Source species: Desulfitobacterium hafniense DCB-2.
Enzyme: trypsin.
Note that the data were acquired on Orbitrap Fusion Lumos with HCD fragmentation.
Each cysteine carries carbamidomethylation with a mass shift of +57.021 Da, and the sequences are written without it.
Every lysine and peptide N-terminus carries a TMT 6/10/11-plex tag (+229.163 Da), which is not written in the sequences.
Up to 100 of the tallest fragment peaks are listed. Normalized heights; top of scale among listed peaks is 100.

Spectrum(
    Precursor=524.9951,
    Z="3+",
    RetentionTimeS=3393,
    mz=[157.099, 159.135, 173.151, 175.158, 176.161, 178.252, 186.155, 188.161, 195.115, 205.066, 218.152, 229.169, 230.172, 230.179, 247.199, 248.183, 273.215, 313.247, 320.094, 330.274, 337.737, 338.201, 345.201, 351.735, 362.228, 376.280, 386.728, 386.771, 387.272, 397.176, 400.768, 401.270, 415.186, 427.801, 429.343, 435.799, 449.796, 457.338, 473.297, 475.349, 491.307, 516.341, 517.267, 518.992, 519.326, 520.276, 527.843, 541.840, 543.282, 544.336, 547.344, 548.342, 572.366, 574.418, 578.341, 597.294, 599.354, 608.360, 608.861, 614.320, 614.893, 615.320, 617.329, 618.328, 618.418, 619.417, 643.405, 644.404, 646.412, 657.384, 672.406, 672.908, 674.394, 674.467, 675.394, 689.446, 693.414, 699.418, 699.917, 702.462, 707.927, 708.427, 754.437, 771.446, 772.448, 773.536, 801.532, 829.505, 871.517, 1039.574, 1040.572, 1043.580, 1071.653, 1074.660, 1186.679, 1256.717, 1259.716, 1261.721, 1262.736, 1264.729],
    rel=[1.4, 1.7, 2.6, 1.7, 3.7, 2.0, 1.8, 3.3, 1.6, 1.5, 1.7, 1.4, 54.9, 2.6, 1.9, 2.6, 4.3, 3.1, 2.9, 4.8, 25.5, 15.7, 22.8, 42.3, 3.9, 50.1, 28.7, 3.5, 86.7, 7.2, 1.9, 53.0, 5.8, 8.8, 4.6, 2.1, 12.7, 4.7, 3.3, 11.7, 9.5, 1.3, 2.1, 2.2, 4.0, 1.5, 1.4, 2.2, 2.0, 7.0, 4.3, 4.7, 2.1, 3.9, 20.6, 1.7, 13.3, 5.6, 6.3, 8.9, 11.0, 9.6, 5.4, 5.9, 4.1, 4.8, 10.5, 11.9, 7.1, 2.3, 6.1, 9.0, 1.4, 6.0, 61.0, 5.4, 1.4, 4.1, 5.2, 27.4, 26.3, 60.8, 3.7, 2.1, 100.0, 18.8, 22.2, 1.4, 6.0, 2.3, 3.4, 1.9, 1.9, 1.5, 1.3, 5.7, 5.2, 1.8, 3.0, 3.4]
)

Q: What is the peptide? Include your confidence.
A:
1. DKVPPSDK (confidence 99%)

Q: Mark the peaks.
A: 195.115: internal PP, 230.172: cleaved tag, 338.201: y4++, 345.201: b1, 351.735: b2++, 376.280: y1, 386.728: y5++, 397.176: internal PPSD, 401.270: b3++, 429.343: internal KV-CO, 449.796: b4++, 457.338: internal KV, 473.297: y2-H2O, 491.307: y2, 518.992: parent-H2O+++, 519.326: parent-H2O+++ M+1, 541.840: b6++, 578.341: y3, 599.354: b7++, 614.893: y7++, 657.384: y4-H2O, 674.467: a2, 675.394: y4, 702.462: b2, 754.437: y5-H2O, 772.448: y5, 773.536: a3, 801.532: b3, 871.517: y6

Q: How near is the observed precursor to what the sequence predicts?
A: We calculate m/z 524.9903, so the error is +9.1 ppm.

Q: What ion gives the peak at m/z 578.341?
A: Assignment for m/z 578.341: y3, i.e. the last 3 residues (SDK), charge 1+.

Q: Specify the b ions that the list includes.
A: b1, b2, b3, b4, b6 and b7.